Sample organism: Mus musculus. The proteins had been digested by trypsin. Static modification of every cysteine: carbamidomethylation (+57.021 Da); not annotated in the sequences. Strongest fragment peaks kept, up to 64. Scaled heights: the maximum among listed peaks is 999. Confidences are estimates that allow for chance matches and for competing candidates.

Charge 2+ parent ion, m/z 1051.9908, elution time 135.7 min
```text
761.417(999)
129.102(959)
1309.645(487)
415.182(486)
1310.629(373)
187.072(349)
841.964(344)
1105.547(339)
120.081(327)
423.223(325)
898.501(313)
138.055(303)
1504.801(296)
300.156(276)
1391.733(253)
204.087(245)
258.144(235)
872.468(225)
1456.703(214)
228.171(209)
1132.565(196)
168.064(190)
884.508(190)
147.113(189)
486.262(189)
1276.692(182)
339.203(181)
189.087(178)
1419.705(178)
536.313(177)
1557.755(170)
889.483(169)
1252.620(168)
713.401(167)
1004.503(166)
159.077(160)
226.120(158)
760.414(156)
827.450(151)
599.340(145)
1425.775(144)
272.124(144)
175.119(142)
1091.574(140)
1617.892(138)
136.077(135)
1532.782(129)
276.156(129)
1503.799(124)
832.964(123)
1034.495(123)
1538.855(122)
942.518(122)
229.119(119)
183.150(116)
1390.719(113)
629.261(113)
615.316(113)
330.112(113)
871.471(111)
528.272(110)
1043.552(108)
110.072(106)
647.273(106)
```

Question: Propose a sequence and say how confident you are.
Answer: DALDMTFGFTDQPQLFEK
Match confidence: very high, 99%

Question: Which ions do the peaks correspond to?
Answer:
120.081 imm F
129.102 y1-H2O
147.113 y1
159.077 a2
187.072 b2
226.120 int QP
229.119 int LD
258.144 y2-H2O
276.156 y2
300.156 b3
339.203 int PQL
415.182 b4
423.223 y3
536.313 y4
615.316 int PQLFE
629.261 b6-H2O
647.273 b6
761.417 y6
871.471 y7-H2O
889.483 y7
1004.503 y8
1105.547 y9
1252.620 y10
1309.645 y11
1456.703 y12
1557.755 y13

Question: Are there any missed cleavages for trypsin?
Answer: No site was missed.

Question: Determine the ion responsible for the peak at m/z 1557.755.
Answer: The identity of the m/z 1557.755 peak is y13: the last 13 residues (TFGFTDQPQLFEK), charge 1+.

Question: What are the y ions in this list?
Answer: y1, y2, y3, y4, y6, y7, y8, y9, y10, y11, y12 and y13.

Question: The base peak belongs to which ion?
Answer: Peak m/z 761.417 -> y6: the last 6 residues (PQLFEK), charge 1+.